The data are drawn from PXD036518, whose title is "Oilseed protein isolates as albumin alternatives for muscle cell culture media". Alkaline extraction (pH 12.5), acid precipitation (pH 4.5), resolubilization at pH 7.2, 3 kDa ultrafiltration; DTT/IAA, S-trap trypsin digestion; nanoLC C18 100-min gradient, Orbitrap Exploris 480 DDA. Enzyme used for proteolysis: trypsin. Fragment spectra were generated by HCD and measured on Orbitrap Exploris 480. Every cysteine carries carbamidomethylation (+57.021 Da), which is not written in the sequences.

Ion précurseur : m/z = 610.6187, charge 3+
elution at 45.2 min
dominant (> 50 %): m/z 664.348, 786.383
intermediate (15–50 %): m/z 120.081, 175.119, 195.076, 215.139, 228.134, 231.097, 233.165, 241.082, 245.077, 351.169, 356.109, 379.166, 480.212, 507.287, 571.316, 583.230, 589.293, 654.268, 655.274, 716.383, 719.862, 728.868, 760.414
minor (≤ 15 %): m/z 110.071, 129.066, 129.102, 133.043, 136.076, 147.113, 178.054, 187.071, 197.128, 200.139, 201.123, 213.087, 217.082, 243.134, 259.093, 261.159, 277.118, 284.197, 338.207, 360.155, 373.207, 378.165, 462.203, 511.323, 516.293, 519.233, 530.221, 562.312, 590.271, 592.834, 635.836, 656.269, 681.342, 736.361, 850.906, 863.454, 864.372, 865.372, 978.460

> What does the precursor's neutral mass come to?
The m/z less the proton mass (1.00728), all multiplied by 3, is 1828.834 Da.

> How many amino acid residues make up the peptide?
It contains 15 residues.

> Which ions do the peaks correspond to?
- 175.119: y1 +R
- 516.293: y4 +PFP
- 760.414: y6 +PF
- 507.287: y8++ +PR
- 571.316: y9++ +Q
- 635.836: y10++ +E
- 664.348: y11++ +G
- 728.868: y12++ +E
- 786.383: y13++ +D
- 850.906: y14++ +E
- 259.093: b2 +EE
- 719.862: y12-H2O++
- 241.082: b2-H2O
- 356.109: b3-H2O
- 231.097: a2
- 187.071: int EG
- 217.082: int ED-CO
- 245.077: int ED
- 120.081: imm(F)

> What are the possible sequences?
EEDEGEQPRPFPFPR
Est. probability: 0.99

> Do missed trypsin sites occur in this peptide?
Zero.